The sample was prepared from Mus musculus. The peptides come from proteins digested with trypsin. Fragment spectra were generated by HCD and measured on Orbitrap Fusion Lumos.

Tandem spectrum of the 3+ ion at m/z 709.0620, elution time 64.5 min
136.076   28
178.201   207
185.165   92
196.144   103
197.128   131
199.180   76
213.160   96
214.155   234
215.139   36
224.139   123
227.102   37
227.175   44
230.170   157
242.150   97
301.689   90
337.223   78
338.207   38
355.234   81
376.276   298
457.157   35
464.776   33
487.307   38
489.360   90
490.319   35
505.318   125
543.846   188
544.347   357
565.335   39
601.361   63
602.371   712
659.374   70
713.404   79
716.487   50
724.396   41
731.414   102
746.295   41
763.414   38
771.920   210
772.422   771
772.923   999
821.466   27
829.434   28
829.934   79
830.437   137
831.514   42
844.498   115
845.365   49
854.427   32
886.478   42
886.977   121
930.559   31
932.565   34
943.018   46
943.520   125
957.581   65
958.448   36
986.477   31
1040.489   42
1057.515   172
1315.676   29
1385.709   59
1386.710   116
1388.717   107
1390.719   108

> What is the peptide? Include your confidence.
  QLLIDPEDDVRDNILK(tmt), very strong, 99%

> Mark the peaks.
y1 at 376.276 | a2 at 214.155 | y11^2 at 771.920 | y7^2 at 543.846 | intact tag at 230.170 | b2-H2O at 224.139 | b2 at 242.150 | y2 at 489.360 | b3 at 355.234 | b3-H2O at 337.223 | y8^2 at 601.361 | y4 at 716.487 | y5 at 831.514 | b5-H2O at 565.335 | b3-NH3 at 338.207 | y11-NH3^2 at 763.414 | DPED internal at 457.157 | y12^2 at 829.434